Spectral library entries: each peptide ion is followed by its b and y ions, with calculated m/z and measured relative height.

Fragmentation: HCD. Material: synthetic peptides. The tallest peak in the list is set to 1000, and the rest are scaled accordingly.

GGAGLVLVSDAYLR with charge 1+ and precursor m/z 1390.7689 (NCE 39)
175.119; 528 y1
186.087; 32 b3
243.109; 188 b4
288.203; 90 y2
356.193; 437 b5
451.266; 82 y3
455.261; 326 b6
522.303; 1000 y4
568.345; 119 b7
637.330; 74 y5
667.414; 33 b8
724.362; 53 y6
823.431; 47 y7
936.515; 27 y8

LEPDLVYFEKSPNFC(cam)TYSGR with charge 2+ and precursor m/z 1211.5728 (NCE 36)
175.119; 79 y1
243.134; 227 b2
319.172; 70 y3
455.214; 83 b4
482.236; 105 y4
568.298; 113 b5
583.283; 148 y5
667.366; 70 b6
743.314; 93 y6
890.383; 96 y7
1090.510; 60 y18++
1101.478; 1000 y9
1188.510; 764 y10
1316.605; 443 y11
1445.648; 390 y12
1592.716; 395 y13
1755.780; 380 y14
1854.848; 58 y15
1967.932; 44 y16

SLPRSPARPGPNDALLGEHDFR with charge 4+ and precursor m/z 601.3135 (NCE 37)
175.119; 70 y1
201.123; 56 b2
235.110; 19 y5+++
287.640; 137 y4++
322.187; 430 y2
380.672; 78 y6++
433.254; 26 b8++
437.214; 171 y3
493.756; 16 y8++
510.291; 26 b10++
541.309; 19 b5
565.285; 15 y15+++
574.273; 160 y4
615.839; 45 b12++
650.326; 21 y18+++
656.013; 14 b19+++
673.352; 1000 b13++
694.356; 35 b20+++
703.316; 69 y5
708.871; 469 b14++
760.337; 391 y6
765.413; 379 b15++
769.373; 16 y14++
821.955; 44 b16++
850.466; 72 b17++
873.421; 198 y7
914.987; 69 b18++
986.505; 44 y8

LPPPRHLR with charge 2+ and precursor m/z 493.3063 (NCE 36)
175.119; 556 y1
211.144; 197 b2
288.203; 41 y2
388.238; 283 y6++
436.764; 1000 y7++
775.469; 366 y6
872.521; 83 y7